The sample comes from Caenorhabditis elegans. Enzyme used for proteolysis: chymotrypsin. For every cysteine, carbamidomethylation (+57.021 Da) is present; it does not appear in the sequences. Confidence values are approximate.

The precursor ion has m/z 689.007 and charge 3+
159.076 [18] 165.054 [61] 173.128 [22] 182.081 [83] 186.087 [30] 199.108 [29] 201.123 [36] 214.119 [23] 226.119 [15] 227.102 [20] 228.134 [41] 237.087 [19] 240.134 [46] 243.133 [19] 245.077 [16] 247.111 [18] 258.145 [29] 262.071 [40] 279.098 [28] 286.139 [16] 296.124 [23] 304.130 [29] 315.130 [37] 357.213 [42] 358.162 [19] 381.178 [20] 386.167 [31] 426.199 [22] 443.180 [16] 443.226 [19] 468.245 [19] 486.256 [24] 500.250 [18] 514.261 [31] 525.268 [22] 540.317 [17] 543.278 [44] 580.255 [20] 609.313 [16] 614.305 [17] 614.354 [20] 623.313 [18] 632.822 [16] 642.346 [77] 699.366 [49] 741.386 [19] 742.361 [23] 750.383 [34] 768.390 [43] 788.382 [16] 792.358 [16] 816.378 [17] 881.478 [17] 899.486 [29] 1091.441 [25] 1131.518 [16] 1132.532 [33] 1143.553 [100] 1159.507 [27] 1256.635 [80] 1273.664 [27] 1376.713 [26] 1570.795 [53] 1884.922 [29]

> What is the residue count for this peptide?
Its length is 19 residues.

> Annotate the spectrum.
m/z 182.081: y1 +Y
m/z 296.124: y2 +N
m/z 258.145: b2 +KE
m/z 357.213: b3 +V
m/z 486.256: b4 +E
m/z 543.278: b5 +G
m/z 642.346: b6 +V
m/z 699.366: b7 +G
m/z 899.486: b9 +SL
m/z 1143.553: b11 +ED
m/z 1256.635: b12 +I
m/z 750.383: b14^2 +KD
m/z 1570.795: b15 +A
m/z 279.098: y2-17
m/z 792.358: y7-17
m/z 240.134: b2-18
m/z 468.245: b4-18
m/z 525.268: b5-18
m/z 768.390: b8-18
m/z 881.478: b9-18
m/z 614.354: a6
m/z 173.128: internal-SL-28
m/z 186.087: internal-AN
m/z 201.123: internal-SL
m/z 214.119: internal-GVG
m/z 243.133: internal-LE
m/z 245.077: internal-ED
m/z 286.139: internal-VEG
m/z 315.130: internal-DAQ
m/z 358.162: internal-EVE
m/z 386.167: internal-DAQA
m/z 443.226: internal-KDAQ

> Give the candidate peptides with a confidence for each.
KEVEGVGSLEDIKDAQANY - confident

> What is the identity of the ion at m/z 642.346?
m/z 642.346 is identified as b6, representing the first 6 residues (KEVEGV), charge 1+.

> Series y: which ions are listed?
y1 and y2.